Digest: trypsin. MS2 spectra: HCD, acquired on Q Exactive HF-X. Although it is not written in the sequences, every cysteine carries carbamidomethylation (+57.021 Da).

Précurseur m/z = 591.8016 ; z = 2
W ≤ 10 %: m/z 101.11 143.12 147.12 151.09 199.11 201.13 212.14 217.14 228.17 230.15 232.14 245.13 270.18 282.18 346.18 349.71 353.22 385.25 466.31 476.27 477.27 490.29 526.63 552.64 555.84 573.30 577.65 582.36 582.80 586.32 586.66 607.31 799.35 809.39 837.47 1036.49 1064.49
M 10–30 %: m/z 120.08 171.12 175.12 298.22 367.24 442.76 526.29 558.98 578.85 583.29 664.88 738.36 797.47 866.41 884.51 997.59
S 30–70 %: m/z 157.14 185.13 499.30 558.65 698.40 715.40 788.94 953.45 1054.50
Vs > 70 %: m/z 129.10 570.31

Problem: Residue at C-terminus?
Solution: Arginine, written R.

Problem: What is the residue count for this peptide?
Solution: Residue count: 11.

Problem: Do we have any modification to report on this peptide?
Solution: None to report.

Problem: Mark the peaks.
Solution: 175.12 -> y1 | 232.14 -> y2 | 476.27 -> y4 | 607.31 -> y5 | 738.36 -> y6 | 809.39 -> y7 | 866.41 -> y8 | 953.45 -> y9 | 1054.50 -> y10 | 230.15 -> b2 | 1036.49 -> y10-H2O | 212.14 -> b2-H2O | 101.11 -> a1 | 583.29 -> precursor-NH3^2

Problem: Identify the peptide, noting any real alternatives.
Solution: KTSGAMMMLGR (0.99)

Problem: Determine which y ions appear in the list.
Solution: y1, y2, y4, y5, y6, y7, y8, y9 and y10.

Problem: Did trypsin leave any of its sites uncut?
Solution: Count: 1. Location: after K1.